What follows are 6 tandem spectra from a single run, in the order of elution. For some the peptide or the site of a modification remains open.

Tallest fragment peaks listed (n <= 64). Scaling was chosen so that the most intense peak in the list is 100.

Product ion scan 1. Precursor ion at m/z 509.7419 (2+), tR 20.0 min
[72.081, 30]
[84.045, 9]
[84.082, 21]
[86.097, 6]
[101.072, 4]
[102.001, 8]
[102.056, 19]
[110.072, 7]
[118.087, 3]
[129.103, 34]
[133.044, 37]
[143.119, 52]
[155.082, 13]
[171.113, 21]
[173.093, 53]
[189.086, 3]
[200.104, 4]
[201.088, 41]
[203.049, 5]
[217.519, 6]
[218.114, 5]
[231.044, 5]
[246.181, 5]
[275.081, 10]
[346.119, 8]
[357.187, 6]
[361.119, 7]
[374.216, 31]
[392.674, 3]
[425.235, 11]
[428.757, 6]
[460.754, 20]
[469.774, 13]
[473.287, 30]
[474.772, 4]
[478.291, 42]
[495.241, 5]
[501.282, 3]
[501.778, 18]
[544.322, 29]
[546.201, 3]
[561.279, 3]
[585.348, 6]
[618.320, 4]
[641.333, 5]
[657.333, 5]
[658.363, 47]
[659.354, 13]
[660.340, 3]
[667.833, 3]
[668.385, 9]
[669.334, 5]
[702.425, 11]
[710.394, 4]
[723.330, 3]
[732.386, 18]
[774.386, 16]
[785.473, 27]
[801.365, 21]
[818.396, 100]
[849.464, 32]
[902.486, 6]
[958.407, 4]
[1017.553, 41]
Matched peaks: nothing assigned
Top hit: unidentified

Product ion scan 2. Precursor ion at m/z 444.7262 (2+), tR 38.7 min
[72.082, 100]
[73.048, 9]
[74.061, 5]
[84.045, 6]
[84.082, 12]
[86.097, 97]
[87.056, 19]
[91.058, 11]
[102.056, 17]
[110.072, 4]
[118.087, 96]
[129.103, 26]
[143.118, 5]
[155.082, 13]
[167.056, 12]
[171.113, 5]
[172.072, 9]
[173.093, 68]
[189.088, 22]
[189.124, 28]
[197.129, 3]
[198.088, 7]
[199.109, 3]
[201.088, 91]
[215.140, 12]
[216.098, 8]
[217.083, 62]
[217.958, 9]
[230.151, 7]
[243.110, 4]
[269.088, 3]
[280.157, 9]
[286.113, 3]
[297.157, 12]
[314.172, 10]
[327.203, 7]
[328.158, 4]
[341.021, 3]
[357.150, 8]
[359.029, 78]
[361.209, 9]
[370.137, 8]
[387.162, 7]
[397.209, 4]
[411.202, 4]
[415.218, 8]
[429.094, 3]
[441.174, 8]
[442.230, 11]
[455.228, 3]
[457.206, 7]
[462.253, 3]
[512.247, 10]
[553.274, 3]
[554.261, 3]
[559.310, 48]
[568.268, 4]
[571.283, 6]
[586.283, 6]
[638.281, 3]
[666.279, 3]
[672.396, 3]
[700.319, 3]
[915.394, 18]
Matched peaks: y1 +V (118.087), y2 +A (189.124), b2 +AE (201.088), b3 +I (314.172), b4 +T (415.218), b6 +NG (586.283), b7 +N (700.319), y2-H2O (171.113), y5-NH3 (457.206), b4-H2O (397.209), b6-H2O (568.268), a2 (173.093), NG internal (172.072), IT-H2O internal (197.129), TN-H2O internal (198.088), IT internal (215.140), TN internal (216.098), GNA internal (243.110), NGN internal (286.113), NGNA internal (357.150), TNGN internal (387.162), immonium V (72.082), immonium T (74.061), immonium E-H2O (84.045), immonium L/I (86.097), immonium N (87.056), immonium E (102.056)
Top hit: AEITNGNAV, probability 95%
Precursor error: +3.4 ppm | Species: Homo sapiens

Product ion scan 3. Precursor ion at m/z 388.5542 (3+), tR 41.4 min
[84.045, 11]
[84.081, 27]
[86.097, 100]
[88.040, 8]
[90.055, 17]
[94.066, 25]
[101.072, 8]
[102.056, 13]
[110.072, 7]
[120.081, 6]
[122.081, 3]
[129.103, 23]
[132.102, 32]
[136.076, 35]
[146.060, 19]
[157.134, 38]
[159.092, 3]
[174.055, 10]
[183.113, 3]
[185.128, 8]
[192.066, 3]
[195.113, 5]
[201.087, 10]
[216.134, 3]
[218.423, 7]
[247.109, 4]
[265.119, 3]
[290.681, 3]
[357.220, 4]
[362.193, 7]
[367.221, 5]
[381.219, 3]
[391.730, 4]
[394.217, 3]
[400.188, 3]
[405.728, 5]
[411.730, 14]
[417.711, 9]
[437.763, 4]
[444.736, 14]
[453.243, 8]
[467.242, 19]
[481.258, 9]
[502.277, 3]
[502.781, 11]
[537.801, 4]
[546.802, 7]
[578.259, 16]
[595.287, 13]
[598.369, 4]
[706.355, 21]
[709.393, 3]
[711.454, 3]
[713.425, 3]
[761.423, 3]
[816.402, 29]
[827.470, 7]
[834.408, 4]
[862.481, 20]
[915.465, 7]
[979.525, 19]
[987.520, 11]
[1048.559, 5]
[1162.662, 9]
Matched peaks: nothing assigned
Top hit: unassigned

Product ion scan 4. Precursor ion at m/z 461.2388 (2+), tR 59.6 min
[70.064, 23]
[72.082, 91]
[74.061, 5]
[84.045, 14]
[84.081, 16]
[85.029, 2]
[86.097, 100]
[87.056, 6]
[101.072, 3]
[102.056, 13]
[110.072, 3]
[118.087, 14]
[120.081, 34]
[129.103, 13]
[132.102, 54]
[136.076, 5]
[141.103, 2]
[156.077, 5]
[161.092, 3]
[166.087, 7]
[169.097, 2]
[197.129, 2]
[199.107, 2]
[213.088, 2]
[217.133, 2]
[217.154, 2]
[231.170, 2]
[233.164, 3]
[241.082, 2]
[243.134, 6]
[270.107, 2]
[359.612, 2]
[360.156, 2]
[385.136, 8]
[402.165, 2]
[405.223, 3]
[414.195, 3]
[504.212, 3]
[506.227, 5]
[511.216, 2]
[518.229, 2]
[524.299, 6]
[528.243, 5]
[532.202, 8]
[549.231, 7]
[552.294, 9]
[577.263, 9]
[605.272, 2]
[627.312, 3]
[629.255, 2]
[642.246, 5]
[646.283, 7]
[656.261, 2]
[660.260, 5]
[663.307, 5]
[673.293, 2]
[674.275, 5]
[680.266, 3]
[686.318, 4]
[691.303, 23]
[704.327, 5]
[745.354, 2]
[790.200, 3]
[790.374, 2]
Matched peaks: y1 +L (132.102), y2 +V (231.170), b5 (506.227), b6 +A (577.263), b7 +N (691.303), b8 +V (790.374), b7-H2O (673.293), b7-NH3 (674.275), a7 (663.307), PT internal (199.107), PTSGAN internal (528.243), immonium P (70.064), immonium V (72.082), immonium T (74.061), immonium L/I (86.097), immonium N (87.056), immonium Y (136.076)
Top hit: YPTSGANVL, probability 35%; alternatively GVAYDANVL, probability 20%

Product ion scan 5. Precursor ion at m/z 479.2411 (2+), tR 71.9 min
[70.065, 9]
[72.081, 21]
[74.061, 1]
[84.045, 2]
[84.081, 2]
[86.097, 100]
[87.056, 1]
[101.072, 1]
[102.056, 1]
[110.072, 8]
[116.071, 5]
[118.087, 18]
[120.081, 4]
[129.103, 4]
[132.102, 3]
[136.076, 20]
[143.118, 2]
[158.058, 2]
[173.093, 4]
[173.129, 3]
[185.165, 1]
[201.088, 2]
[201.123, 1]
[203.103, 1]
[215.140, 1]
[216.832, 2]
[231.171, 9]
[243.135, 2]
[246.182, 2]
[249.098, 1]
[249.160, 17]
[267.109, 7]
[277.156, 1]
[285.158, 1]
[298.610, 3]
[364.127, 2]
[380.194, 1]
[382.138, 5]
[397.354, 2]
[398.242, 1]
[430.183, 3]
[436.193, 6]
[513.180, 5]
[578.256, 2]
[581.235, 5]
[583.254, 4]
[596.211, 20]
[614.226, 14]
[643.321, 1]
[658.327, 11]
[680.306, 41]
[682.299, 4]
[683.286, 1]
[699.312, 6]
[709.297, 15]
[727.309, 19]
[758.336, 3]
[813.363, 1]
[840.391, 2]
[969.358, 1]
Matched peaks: y1 +V (118.087), y2 +L (231.171), b2 +HE (267.109), b3 +D (382.138), b4 +M (513.180), b5 +T (614.226), b6 +L (727.309), b7 +L (840.391), b2-H2O (249.098), b3-H2O (364.127), b5-H2O (596.211), b5-H2O 2+ (298.610), b6-H2O (709.297), a6 (699.312), TL internal (215.140), immonium V (72.081), immonium T (74.061), immonium E-H2O (84.045), immonium L/I (86.097), immonium E (102.056), immonium H (110.072)
Top hit: HEDMTLLV, probability 95%
Precursor error: +4.1 ppm | Species: Homo sapiens

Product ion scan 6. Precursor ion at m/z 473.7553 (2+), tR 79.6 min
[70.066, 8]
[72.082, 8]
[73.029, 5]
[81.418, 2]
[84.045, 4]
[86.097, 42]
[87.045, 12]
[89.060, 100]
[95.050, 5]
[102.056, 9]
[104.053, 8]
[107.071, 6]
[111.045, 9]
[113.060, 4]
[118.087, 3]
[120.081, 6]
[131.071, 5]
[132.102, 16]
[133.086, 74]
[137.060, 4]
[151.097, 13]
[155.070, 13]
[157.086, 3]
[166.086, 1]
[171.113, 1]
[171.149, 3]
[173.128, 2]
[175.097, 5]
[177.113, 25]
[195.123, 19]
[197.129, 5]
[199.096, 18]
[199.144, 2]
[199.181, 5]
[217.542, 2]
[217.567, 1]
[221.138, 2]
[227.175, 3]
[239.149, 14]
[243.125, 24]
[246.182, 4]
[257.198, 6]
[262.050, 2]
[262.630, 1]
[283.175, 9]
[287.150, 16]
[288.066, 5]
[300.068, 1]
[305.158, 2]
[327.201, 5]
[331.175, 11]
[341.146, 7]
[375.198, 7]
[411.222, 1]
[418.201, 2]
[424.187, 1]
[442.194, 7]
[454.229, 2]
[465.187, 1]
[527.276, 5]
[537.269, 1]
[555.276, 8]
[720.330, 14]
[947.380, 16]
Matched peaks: nothing assigned
Top hit: unassigned

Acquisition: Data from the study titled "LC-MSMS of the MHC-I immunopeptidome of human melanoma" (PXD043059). This sample is of Homo sapiens origin. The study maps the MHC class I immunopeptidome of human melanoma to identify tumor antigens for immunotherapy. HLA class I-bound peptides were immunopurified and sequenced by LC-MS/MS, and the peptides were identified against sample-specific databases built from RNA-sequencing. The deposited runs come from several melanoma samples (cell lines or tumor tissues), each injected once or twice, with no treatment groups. Recorded for this sample: extract: MHC class I immunoprecipitated peptides. Digestion protocol: none (no protease). Acquisition was done on orbitrap.